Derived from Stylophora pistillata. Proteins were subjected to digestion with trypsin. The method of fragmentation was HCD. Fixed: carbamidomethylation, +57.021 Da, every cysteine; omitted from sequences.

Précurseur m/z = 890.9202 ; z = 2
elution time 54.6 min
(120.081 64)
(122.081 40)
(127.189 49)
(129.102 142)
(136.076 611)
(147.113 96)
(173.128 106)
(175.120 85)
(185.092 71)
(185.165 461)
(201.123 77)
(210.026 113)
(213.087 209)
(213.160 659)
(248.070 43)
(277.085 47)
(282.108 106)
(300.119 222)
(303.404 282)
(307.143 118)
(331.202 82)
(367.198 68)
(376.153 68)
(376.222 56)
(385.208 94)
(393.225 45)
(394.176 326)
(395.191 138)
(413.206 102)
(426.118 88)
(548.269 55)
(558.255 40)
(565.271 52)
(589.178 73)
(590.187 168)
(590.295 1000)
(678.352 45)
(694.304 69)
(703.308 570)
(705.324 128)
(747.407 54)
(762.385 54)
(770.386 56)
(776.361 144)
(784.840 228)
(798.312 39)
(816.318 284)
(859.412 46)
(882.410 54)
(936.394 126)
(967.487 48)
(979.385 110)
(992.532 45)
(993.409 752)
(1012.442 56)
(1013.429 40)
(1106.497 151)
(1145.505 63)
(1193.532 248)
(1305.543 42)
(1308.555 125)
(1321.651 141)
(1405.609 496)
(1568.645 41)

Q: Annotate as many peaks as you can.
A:
147.113  y1
307.143  y2
394.176  y3
590.295  y5
705.324  y6
776.361  y7
936.394  y8
993.409  y9
1106.497  y10
1193.532  y11
1308.555  y12
1405.609  y13
703.308  y13^2
784.840  y14^2
213.160  b2
376.222  b3
129.102  y1-H2O
694.304  y13-H2O^2
185.165  a2
882.410  prec-NH3^2
173.128  internal SI-CO
185.092  internal PD-CO
201.123  internal SI
213.087  internal PD
248.070  internal SC
282.108  internal PDS-H2O
300.119  internal PDS
376.153  internal YPD
413.206  internal PDSI
136.076  immonium Y

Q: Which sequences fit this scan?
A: VLYPDSIGCADPVSCK (confident, 99%)

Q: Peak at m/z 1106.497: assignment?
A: m/z 1106.497 corresponds to y10, i.e. the last 10 residues (IGCADPVSCK), charge 1+.

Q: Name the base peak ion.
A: At m/z 590.295: y5, corresponding to the last 5 residues (PVSCK), charge 1+.

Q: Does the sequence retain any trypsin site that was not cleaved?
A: Count: 0.

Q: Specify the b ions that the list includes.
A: b2 and b3.